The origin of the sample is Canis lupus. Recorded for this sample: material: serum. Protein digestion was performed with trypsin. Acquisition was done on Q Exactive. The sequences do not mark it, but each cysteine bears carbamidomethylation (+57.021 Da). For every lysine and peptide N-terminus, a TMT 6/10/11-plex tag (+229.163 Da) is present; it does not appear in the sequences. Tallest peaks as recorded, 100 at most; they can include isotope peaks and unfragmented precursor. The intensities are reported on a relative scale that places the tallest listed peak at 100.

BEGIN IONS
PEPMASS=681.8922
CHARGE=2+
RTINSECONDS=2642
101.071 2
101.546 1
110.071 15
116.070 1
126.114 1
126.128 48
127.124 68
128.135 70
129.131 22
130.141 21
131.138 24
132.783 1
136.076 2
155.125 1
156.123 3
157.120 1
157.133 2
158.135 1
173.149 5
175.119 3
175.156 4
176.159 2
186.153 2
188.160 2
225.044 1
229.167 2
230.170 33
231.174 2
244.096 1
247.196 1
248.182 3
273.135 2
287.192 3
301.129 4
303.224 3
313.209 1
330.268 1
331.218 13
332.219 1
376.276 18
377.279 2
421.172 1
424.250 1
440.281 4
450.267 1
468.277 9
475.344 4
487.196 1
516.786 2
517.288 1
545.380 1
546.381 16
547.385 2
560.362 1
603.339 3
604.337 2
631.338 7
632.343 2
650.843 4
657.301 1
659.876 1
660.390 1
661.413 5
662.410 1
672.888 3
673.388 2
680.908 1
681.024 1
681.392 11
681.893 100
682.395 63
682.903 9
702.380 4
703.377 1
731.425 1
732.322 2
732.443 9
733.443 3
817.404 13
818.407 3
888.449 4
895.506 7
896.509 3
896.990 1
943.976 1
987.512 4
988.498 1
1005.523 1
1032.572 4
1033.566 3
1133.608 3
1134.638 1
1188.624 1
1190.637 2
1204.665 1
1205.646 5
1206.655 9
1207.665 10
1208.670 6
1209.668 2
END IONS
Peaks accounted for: y1 +K 376.276, y2 +V 475.344, y3 +A 546.381, y4 +D 661.413, y5 +A 732.443, y6 +Y 895.506, y7 +H 1032.572, y7^2+ 516.786, b1 +T 331.218, b2 +H 468.277, b3 +Y 631.338, b4 +A 702.380, b5 +D 817.404, b6 +A 888.449, b7 +V 987.512, b2-18 450.267, a1 303.224, a2 440.281, a3 603.339, precursor-18^2+ 672.888, precursor^2+ 681.893, int(HY-28) 273.135, int(HY) 301.129, int(YADA) 421.172, int(HYAD) 487.196, immonium H 110.071, immonium Y 136.076, tag ion 230.170, tag reporter 126.128, tag reporter 127.124, tag reporter 128.135, tag reporter 129.131, tag reporter 130.141, tag reporter 131.138, tag ion isotope 231.174, b1 isotope 332.219, y1 isotope 377.279, y7^2+ isotope 517.288, y3 isotope 547.385, a3 isotope 604.337, b3 isotope 632.343, y4 isotope 662.410, precursor-18^2+ isotope 673.388, precursor^2+ isotope 682.395, precursor^2+ 2nd isotope 682.903, y5 isotope 733.443, b5 isotope 818.407, y6 isotope 896.509, y7 isotope 1033.566
Assignment: THYADAVK - 70% / TYHADAVK - 5% / anything else - 25%
Observed mass: 1361.770 Da